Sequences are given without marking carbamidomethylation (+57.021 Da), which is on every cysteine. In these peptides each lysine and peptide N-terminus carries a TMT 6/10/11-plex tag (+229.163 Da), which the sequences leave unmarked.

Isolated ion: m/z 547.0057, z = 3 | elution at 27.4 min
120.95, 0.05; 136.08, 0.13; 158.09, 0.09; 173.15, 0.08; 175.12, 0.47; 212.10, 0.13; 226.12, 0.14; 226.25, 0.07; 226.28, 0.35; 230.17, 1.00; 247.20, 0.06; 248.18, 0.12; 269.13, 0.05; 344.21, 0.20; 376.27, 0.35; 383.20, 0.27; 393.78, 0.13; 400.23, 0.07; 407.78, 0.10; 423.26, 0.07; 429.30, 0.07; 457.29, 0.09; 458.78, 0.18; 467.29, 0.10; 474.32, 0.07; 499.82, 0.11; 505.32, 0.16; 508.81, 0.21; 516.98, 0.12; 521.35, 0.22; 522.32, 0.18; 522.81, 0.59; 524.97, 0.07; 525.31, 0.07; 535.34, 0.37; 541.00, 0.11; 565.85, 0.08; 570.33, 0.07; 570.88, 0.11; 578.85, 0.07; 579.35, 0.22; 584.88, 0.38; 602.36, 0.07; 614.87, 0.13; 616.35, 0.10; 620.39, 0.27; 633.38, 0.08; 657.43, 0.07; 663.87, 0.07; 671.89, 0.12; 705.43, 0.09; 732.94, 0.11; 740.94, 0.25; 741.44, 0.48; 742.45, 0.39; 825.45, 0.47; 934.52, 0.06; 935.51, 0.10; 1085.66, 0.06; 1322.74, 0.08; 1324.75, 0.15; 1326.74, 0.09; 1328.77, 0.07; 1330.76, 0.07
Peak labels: 158.09 [y1-NH3]; 175.12 [y1]; 230.17 [intact tag]; 344.21 [b1]; 383.20 [y3-NH3]; 400.23 [y3]; 407.78 [b3++]; 429.30 [a2]; 457.29 [b2]; 499.82 [b5++]; 535.34 [b6++]; 541.00 [prec-H2O+++]; 570.33 [y5]; 584.88 [b7++]; 620.39 [b8++]; 732.94 [b10++]; 825.45 [y8]
Best candidate: NLKPSAVAPQR (prob. 99%)
Mods: only the fixed ones
Elemental formula: C67[13C]8H129N19[15N]2O19
Mass error: -1.8 ppm
Matched intensity: 39%
Bond coverage: 8 of 10
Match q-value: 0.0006
Protein: Exportin-6 (XPO6, Q96QU8)
Position in protein: 764-774
Order taken from the database: P4-S5, P9-Q10

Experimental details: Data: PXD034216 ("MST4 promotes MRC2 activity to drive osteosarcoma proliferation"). The sample under study is from Homo sapiens. Recorded for this sample: strain: SaOS-2; material: osteosarcoma cells; tmt mix: MST4 overexpression and empty vector control, three replicates each. The proteins had been digested by trypsin. Instrument and fragmentation method: Orbitrap Fusion, HCD.